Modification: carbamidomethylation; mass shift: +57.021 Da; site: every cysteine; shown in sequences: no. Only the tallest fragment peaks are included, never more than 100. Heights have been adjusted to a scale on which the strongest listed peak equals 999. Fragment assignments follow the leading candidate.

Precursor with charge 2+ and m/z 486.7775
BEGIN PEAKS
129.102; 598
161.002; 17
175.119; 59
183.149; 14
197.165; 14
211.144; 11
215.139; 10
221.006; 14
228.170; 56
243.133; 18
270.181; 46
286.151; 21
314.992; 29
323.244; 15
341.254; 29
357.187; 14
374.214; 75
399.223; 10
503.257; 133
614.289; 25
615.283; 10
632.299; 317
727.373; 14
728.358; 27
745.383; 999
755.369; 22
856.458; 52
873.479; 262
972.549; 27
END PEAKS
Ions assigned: 175.12: y1 +R, 374.21: y3 +AQ, 503.26: y4 +E, 632.30: y5 +E, 745.38: y6 +L, 873.48: y7 +K, 228.17: b2 +VK, 341.25: b3 +L, 286.15: y2-NH3, 357.19: y3-NH3, 614.29: y5-H2O, 727.37: y6-H2O, 728.36: y6-NH3, 856.46: y7-NH3, 211.14: b2-NH3, 323.24: b3-H2O, 972.55: prec, 215.14: LE-CO internal, 243.13: LE internal
Suggested sequence: VKLEEAQR
Certainty: firm, 99%
Runners-up: none
Modifications: none
Chemical formula: C41H73N13O14
Error: +0.5 ppm
Matched intensity: 74%
Bonds covered: 6 of 7
Protein match: Myosin-6 (Myh6, Q02566)
Species: Mus musculus
Observed mass: 971.540 Da

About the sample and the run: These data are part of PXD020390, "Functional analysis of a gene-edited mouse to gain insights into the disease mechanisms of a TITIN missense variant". Organism: Mus musculus. The sample: material: heart. The protease used was trypsin. The measurements were made on Q Exactive.